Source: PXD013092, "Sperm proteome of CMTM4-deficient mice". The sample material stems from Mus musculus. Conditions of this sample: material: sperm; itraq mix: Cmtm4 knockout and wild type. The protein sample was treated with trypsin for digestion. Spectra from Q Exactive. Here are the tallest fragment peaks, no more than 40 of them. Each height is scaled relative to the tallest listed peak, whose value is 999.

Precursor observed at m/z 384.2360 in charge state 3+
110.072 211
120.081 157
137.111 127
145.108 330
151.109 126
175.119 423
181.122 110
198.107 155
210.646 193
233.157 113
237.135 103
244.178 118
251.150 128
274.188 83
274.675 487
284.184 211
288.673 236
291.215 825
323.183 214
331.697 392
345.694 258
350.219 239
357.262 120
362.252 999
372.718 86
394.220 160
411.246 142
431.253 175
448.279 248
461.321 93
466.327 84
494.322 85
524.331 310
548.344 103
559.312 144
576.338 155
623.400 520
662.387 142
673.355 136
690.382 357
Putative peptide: [+144.1021]-RFQNVAK[+144.1021]
Reliability: 0.99
Molecular formula: C46[13C]6H87N15[15N]2O12
Calculated monoisotopic mass: 1149.6862 Da
Error: -0.0 ppm
Matched intensity: 49%
Backbone bonds with an ion: 6 of 6
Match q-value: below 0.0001
Protein match: Endoplasmin (Hsp90b1, P08113)
Residues: 587-593
Order not shown by the fragments: none
Identified fragments: y1 at 291.215 | y2 at 362.252 | y3 at 461.321 | b1^2 at 151.109 | b2 at 448.279 | b3 at 576.338 | b3^2 at 288.673 | b4 at 690.382 | b4^2 at 345.694 | y1-NH3 at 274.188 | b2-NH3 at 431.253 | b3-NH3 at 559.312 | b4-NH3 at 673.355 | a3 at 548.344 | a4 at 662.387 | imm(F) at 120.081 | intact tag at 145.108